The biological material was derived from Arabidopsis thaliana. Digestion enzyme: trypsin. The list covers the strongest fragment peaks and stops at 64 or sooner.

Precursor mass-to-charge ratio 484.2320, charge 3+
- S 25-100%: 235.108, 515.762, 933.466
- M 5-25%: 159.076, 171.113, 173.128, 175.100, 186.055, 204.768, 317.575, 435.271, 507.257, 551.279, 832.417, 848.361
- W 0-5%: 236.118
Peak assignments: 832.42 = y7+, 933.47 = y8+ +T, 515.76 = y9++ +P, 551.28 = y10++ +A, 507.26 = y9-NH3++, 235.11 = a2+, 159.08 = int SA
Peptide candidates:
#1 DFSAPTGEDRLDK [90%]
Modifications: none
Formula: C61H95N17O24
Calculated mass: 1449.6736 Da
Explained intensity: 73%
Backbone bonds with an ion: 4 of 12
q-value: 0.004
Observed mass: 1449.674 Da